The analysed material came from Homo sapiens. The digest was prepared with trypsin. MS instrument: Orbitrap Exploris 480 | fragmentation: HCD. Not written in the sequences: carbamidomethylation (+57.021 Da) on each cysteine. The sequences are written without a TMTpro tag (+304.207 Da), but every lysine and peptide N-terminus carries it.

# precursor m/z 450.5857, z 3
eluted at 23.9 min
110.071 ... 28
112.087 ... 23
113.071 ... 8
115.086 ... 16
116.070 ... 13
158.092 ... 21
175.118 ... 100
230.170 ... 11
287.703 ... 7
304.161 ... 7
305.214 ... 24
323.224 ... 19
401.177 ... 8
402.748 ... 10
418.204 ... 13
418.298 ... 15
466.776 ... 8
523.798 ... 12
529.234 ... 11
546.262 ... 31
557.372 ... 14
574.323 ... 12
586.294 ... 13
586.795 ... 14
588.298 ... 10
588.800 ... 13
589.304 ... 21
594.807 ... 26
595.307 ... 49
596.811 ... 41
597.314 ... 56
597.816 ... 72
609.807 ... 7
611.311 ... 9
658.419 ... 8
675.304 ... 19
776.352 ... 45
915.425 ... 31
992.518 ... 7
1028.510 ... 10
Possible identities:
1. LRTEQNER (99%)
Monoisotopic mass: 1348.7384 Da; Mass error: -2.3 ppm; Matched intensity: 47%; Protein: Kinectin (KTN1, Q86UP2); Protein positions: 1269-1276; Precursor neutral mass: 1348.735 Da; Residues whose order the peaks leave open: none
Identified fragments: 175.118 is y1, 776.352 is y6, 915.425 is y7-17, 546.262 is y4, 305.214 is intact tag, 112.087 is immonium R-17, 158.092 is y1-17, 675.304 is y5, 418.298 is b1, 557.372 is b2-17, 418.204 is y3, 523.798 is b6^2, 529.234 is y4-17, 402.748 is b4^2, 401.177 is y3-17, 658.419 is b3-17, 466.776 is b5^2, 304.161 is y2, 287.703 is b2^2